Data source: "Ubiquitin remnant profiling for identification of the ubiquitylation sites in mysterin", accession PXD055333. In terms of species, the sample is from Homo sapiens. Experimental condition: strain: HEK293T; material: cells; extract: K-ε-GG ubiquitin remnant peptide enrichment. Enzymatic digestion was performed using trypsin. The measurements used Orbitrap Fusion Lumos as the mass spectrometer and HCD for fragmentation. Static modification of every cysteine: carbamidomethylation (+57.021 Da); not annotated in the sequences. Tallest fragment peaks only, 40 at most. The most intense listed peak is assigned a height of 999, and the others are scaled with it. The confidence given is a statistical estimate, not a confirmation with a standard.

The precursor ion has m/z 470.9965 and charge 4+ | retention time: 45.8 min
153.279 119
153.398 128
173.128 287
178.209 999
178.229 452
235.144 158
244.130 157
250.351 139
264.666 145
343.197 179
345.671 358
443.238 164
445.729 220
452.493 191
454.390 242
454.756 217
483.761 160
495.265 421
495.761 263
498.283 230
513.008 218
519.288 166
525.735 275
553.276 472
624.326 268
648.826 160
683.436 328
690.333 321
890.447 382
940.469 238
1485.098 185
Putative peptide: KDVK[+114.0429]GSYVSIHSSGFR
Confidence: fairly confident
Competing matches: K[+114.0429]DVKGSYVSIHSSGFR, doubtful
Same sequence; the site is what is uncertain.
Modified residues: a diglycine remnant of ubiquitin on K4; Error: +1.5 ppm; Backbone bonds with an ion: 7 of 15; Protein: Spliceosome RNA helicase DDX39B (DDX39B, Q13838); Position in protein: 33-48; Protein's organism: Homo sapiens; Precursor neutral mass: 1879.957 Da; Order not shown by the fragments: K1-D2, G5-Y7, S9-I10, S12-R16
Interpreted peaks for the leading candidate:
244.130 b2
343.197 b3
345.671 y6++
445.729 y8++
495.265 y9++
553.276 y5
648.826 y12++
690.333 y6
890.447 y8